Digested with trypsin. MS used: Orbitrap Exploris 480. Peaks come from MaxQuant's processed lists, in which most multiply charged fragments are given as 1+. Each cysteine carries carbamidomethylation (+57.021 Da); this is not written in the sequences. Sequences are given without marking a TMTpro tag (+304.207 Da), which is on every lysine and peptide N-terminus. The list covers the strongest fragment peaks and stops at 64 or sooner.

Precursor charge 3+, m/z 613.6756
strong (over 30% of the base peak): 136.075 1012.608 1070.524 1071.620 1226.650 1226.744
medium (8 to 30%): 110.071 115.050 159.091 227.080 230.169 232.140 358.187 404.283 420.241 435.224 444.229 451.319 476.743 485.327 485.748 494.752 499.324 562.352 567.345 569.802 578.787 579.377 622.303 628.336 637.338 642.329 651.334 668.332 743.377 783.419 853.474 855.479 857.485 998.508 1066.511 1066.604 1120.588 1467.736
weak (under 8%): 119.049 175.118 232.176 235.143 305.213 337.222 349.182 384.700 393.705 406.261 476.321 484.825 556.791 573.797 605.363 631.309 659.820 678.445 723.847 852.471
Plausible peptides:
#1 VYTDSQYVQK [very strong]
Mods: only the fixed ones | Theoretical neutral mass: 1838.0071 Da | Error: -1.2 ppm | Cleavages seen: 7 of 9 | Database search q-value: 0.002 | Stretches of unproven order: T3-D4, S5-Q6
Ion assignments:
136.075 → imm(Y)
305.213 → cleaved tag
404.283 → b1
451.319 → y1
562.352 → y2-NH3
567.345 → b2
579.377 → y2
678.445 → y3
783.419 → b4
998.508 → b6